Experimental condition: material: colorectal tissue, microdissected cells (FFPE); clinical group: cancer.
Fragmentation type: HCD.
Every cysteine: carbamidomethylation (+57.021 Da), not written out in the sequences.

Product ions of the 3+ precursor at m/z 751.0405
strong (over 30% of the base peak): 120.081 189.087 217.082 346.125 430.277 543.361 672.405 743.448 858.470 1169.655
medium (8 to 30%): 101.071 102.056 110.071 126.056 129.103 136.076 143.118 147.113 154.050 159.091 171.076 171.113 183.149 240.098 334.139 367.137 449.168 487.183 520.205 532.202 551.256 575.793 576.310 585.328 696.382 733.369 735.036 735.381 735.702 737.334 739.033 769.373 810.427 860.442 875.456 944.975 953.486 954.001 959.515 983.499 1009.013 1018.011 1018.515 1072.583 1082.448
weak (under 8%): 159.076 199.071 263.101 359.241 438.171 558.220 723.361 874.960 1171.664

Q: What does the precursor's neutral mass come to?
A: Neutral mass = 3 × (m/z − 1.00728) = 2250.100 Da.

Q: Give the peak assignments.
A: 102.06 immonium E, 110.07 immonium H, 159.09 immonium W, 189.09 a2, 199.07 b2-H2O, 217.08 b2, 346.13 b3, 359.24 y3, 367.14 int(DNH), 430.28 y4, 438.17 int(ADNH), 532.20 b4, 543.36 y5, 585.33 y11 2+, 672.41 y6, 743.45 y7, 858.47 y8, 860.44 y16 2+, 944.98 y17-NH3 2+, 953.49 y17 2+, 959.52 y9, 1009.01 y18-H2O 2+, 1018.01 y18 2+, 1018.52 y18 2+ isotope, 1072.58 y10, 1082.45 b9, 1169.66 y11

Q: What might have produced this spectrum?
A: SEEWADNHLPLTDAELARIA [confident]

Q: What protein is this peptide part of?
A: Perilipin-3 (PLIN3, O60664), residues 196 to 215.

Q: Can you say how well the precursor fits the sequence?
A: theoretical_mz=751.0378; error=+3.5 ppm.